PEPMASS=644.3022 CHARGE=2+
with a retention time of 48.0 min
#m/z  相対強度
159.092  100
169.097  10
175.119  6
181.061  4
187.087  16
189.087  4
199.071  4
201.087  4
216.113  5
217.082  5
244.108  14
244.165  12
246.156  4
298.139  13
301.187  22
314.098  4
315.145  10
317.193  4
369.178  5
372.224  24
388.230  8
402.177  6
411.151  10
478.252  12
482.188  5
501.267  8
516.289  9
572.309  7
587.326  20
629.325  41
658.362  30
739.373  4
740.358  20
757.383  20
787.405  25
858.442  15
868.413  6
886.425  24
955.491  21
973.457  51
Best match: AGWSEQGAEAGPK [firm, 99%]
Modified residues: none
Monoisotopic mass: 1286.5891 Da
Explained intensity: 64%
Precursor neutral mass: 1286.590 Da
What each peak is:
| m/z | ion |
|---|---|
| 244.165 | y2+ |
| 301.187 | y3+ |
| 372.224 | y4+ |
| 501.267 | y5+ |
| 572.309 | y6+ |
| 629.325 | y7+ |
| 757.383 | y8+ |
| 886.425 | y9+ |
| 973.457 | y10+ |
| 315.145 | b3+ |
| 402.177 | b4+ |
| 739.373 | y8-H2O+ |
| 740.358 | y8-NH3+ |
| 868.413 | y9-H2O+ |
| 189.087 | internal SE-CO |
| 199.071 | internal SE-H2O |
| 201.087 | internal AE |
| 216.113 | internal GW-CO |
| 217.082 | internal SE |
| 244.108 | internal GW |
| 159.092 | W immonium |

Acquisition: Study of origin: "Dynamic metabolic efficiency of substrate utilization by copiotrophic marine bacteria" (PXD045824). The study's record names Alteromonas macleodii and Ruegeria pomeroyi DSS-3. Conditions of this sample: strain: DSS-3; material: cells; medium: glucose + acetate. Digestion enzyme: trypsin. Data acquired on Orbitrap Fusion.